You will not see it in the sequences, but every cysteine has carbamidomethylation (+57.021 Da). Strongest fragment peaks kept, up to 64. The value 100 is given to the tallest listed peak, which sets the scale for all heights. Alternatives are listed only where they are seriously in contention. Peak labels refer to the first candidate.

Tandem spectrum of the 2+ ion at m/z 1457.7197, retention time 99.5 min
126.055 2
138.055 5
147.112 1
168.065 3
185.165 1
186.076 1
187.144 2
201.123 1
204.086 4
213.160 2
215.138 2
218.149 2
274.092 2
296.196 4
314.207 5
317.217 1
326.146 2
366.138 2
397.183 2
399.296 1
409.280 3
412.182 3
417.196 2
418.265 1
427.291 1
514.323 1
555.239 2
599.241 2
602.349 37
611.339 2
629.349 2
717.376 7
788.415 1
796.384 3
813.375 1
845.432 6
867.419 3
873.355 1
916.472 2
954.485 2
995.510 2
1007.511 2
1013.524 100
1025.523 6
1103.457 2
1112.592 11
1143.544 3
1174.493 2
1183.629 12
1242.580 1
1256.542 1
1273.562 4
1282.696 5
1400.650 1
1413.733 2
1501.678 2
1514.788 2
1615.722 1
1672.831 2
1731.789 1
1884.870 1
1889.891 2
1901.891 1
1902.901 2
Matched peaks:
- 147.112: y1
- 218.149: y2
- 317.217: y3
- 418.265: y4
- 602.349: y6
- 717.376: y7
- 788.415: y8
- 845.432: y9
- 916.472: y10
- 1013.524: y11
- 1112.592: y12
- 1183.629: y13
- 1282.696: y14
- 1413.733: y15
- 1514.788: y16
- 1889.891: y20
- 1143.544: y24^2
- 213.160: b2
- 314.207: b3
- 427.291: b4
- 514.323: b5
- 629.349: b6
- 954.485: b9
- 1025.523: b10
- 1242.580: b12
- 1400.650: b14
- 1731.789: b17
- 1901.891: b19
- 201.123: y2-NH3
- 995.510: y11-H2O
- 296.196: b3-H2O
- 409.280: b4-H2O
- 611.339: b6-H2O
- 1007.511: b10-H2O
- 1884.870: b19-NH3
- 185.165: a2
- 399.296: a4
- 187.144: int. TI-CO
- 215.138: int. TI
- 326.146: int. PNN
- 397.183: int. PNNA
- 412.182: int. PAGAD
- 417.196: int. TISD
- 1902.901: b19 iso1
First choice: IVTISDPNNAGCSATMVAVPAGADPSTVAK (99%)
Modified residues: only the fixed ones; Precursor mass error: +1.2 ppm; Share of listed intensity explained: 85%; Species: Homo sapiens; Measured neutral mass: 2913.425 Da

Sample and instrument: The sample comes from Homo sapiens. The sample: method: strong cation exchange fractionation; extract: strong cation exchange peptide fraction; fraction: SCX fraction 2. Enzyme: trypsin. The spectra were recorded with HCD fragmentation.